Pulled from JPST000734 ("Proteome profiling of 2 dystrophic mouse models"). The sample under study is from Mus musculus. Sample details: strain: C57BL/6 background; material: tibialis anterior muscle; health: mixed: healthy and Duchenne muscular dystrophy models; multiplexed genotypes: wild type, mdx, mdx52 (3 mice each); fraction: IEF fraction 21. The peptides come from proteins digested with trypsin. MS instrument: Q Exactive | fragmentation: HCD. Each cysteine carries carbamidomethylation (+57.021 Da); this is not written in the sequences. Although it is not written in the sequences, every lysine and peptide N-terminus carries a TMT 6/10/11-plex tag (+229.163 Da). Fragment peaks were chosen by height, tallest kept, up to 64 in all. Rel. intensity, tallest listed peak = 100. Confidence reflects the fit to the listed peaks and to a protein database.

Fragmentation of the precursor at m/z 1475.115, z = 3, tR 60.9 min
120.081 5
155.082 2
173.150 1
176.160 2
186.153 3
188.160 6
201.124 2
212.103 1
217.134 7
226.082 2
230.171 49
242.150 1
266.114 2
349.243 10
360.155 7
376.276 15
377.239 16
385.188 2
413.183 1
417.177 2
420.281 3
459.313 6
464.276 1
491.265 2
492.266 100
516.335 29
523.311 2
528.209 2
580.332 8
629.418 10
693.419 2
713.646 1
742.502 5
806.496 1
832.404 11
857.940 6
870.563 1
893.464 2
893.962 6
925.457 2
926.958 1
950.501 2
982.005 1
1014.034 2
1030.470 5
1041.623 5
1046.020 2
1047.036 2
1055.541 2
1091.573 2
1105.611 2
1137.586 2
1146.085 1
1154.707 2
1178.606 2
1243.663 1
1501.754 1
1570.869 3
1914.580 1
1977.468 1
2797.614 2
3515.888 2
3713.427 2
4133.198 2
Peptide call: FDPQDM[Oxidation]DKNVNAIQTVSGILQGPFDLGNQLLGM[Oxidation]K (strong, 90%)
Modified residues: oxidation on M6 and oxidation on M33
Elemental formula: C186[13C]12H319N46[15N]3O60S2
Intensity explained: 81%
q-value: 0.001
Protein: Protein unc-45 homolog B (Unc45b, Q8CGY6)
Taxon: Mus musculus
Interpreted peaks: y1 +K = 376.276; y2 +M[Oxidation] = 523.311; y3 +G = 580.332; y4 +L = 693.419; y5 +L = 806.496; y8 +GNQ = 1105.611; b1 +F = 377.239; b2 +D = 492.266; b5 +PQD = 832.404; b12++ = 925.457; b13++ +I = 982.005; b14++ +Q = 1046.020; b16++ +TV = 1146.085; y2-CH4SO = 459.313; y3-CH4SO = 516.335; y4-CH4SO = 629.418; y5-CH4SO = 742.502; y6-CH4SO = 870.563; y8-CH4SO = 1041.623; y9-CH4SO = 1154.707; y13-CH4SO = 1570.869; b7-CH4SO = 1030.470; b16-NH3++ = 1137.586; a1 = 349.243; a2 = 464.276; int(GP) = 155.082; int(TV) = 201.124; int(IQ) = 242.150; int(PFD) = 360.155; int(GPFD) = 417.177; F immonium = 120.081; tag ion = 230.171